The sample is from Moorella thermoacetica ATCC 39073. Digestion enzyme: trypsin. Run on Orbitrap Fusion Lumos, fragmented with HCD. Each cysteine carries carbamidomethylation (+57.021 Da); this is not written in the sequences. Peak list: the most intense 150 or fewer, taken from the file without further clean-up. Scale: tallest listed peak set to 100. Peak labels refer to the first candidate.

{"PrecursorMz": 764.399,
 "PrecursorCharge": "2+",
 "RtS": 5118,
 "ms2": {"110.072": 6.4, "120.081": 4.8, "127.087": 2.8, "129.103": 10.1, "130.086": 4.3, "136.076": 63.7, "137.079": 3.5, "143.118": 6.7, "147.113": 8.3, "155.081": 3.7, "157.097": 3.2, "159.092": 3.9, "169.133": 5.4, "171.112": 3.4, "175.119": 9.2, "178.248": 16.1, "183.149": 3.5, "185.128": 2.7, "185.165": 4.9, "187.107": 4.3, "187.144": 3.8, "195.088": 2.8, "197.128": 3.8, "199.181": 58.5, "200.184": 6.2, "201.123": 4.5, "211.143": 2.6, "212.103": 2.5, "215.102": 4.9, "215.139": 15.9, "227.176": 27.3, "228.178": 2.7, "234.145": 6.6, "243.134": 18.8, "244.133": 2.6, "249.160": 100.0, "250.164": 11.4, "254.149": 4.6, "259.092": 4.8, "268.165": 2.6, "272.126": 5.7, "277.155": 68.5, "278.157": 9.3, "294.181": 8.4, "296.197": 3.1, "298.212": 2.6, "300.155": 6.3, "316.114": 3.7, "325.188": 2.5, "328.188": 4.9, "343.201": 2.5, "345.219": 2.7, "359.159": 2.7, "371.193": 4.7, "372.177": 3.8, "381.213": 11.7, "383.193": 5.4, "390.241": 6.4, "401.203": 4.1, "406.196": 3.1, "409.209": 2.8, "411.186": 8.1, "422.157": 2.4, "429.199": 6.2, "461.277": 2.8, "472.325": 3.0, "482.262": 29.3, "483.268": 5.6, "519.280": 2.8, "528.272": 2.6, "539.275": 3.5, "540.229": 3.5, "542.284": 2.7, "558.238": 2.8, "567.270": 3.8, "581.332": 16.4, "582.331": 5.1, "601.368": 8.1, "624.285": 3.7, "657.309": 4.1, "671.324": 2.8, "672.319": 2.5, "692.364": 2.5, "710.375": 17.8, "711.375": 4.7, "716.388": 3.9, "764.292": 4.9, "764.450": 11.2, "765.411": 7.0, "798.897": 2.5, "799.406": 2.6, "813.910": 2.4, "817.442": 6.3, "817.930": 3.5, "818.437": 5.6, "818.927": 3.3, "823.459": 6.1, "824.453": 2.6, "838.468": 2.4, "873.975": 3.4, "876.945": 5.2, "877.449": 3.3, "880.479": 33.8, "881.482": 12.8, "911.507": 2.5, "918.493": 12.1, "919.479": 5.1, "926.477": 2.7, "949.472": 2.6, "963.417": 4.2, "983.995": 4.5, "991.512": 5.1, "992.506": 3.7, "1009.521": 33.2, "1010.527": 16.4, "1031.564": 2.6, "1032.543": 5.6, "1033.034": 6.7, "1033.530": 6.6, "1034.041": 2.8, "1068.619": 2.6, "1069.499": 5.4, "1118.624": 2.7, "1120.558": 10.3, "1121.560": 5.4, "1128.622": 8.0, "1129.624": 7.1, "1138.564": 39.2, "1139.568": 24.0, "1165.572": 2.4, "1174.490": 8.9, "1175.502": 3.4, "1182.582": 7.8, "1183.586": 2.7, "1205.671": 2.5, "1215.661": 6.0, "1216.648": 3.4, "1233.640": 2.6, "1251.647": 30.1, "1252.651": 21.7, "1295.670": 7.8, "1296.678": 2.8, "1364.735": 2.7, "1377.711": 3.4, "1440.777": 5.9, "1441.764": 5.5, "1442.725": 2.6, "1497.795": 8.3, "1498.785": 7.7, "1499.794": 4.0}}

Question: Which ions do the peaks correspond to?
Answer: 147.113 y1, 294.181 y2, 381.213 y3, 482.262 y4, 581.332 y5, 710.375 y6, 823.459 y7, 880.479 y8, 1009.521 y9, 1138.564 y10, 1251.647 y11, 1364.735 y12, 277.155 b2, 390.241 b3, 519.280 b4, 129.103 y1-H2O, 130.086 y1-NH3, 692.364 y6-H2O, 991.512 y9-H2O, 1120.558 y10-H2O, 1233.640 y11-H2O, 249.160 a2, 143.118 internal-GI-CO, 171.112 internal-GI, 201.123 internal-VT, 215.139 internal-IE-CO, 243.134 internal-IE, 259.092 internal-EE, 300.155 internal-EGI, 316.114 internal-EEG, 372.177 internal-IEE, 429.199 internal-IEEG, 120.081 imm. F, 136.076 imm. Y, 137.079 imm. Y iso1, 250.164 a2 iso1, 278.157 b2 iso1, 483.268 y4 iso1, 582.331 y5 iso1, 711.375 y6 iso1, 881.482 y8 iso1, 1010.527 y9 iso1, 1121.560 y10-H2O iso1, 1139.568 y10 iso1, 1252.651 y11 iso1

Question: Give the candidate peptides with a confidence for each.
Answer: YLIEEGIEVTSFK (99%)
Further peaks fit a co-eluting peptide: IISVGWHGPQSPLTTDELLAR (3+), giving 175.119 y1, 227.176 b2, 472.325 y4, 601.368 y5, 817.442 y7, 918.493 y8, 1128.622 y10, 1215.661 y11, 1440.777 y13, 1497.795 y14